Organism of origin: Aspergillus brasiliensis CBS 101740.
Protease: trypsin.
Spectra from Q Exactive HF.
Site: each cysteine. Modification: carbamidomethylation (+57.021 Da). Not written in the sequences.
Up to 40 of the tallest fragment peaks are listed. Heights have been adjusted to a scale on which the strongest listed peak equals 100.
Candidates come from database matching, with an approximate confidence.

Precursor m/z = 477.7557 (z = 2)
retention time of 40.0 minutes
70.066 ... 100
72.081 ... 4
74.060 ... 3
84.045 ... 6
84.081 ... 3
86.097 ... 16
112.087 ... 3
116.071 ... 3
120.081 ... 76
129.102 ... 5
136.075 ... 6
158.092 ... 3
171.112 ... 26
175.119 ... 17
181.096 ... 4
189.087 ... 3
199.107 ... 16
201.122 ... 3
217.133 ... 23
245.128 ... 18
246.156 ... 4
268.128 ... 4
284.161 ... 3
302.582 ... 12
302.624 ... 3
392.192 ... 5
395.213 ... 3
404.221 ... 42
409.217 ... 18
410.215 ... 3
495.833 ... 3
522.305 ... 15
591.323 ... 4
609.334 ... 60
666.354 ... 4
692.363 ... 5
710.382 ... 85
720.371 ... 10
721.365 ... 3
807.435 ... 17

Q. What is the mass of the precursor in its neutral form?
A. With 1.00728 as the proton mass, (m/z − 1.00728) × 2 = 953.497 Da.

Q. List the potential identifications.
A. FPTSLYAR
Estimated confidence: 99%

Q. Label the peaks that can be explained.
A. P immonium (70.07) | T immonium (74.06) | L/I immonium (86.10) | R-17 immonium (112.09) | F immonium (120.08) | Y immonium (136.08) | y1-17 (158.09) | int PT-28 (171.11) | y1 (175.12) | int PT-18 (181.10) | int TS (189.09) | int PT (199.11) | int SL (201.12) | a2 (217.13) | b2 (245.13) | y2 (246.16) | y3-17 (392.19) | y7-18^2+ (395.21) | y7^2+ (404.22) | y3 (409.22) | y4 (522.31) | y5-18 (591.32) | y5 (609.33) | y6 (710.38) | y7 (807.44)

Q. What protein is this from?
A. Cholesterol oxidase (ASPBRDRAFT_204420, A0A1L9URA2), residues 1101 to 1108.

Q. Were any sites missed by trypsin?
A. It has none.